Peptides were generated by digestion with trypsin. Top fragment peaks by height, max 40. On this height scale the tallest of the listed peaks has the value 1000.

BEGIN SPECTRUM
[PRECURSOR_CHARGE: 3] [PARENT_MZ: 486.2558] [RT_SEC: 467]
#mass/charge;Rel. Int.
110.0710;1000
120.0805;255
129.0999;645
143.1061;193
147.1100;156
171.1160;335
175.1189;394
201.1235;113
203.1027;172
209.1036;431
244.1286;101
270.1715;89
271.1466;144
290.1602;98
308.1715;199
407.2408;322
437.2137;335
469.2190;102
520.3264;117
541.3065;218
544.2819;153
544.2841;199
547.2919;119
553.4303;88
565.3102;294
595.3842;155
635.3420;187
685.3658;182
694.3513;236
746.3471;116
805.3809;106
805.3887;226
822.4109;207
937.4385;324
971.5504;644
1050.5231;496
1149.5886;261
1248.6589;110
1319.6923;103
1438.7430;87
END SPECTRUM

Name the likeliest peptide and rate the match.
1. HAVVLDQEKFDR	99%

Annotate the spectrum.
175.1189 -> y1, 437.2137 -> y3, 565.3102 -> y4, 694.3513 -> y5, 822.4109 -> y6, 937.4385 -> y7, 469.2190 -> y7++, 1050.5231 -> y8, 1149.5886 -> y9, 1248.6589 -> y10, 1319.6923 -> y11, 209.1036 -> b2, 308.1715 -> b3, 407.2408 -> b4, 520.3264 -> b5, 805.3809 -> y6-NH3, 290.1602 -> b3-H2O, 110.0710 -> H immonium, 120.0805 -> F immonium

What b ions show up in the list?
b2, b3, b4 and b5.

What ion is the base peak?
m/z 110.0710 is assigned as H immonium, that is, the immonium ion of histidine.

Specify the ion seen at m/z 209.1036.
That's b2 at m/z 209.1036, in other words the first 2 residues (HA), charge 1+.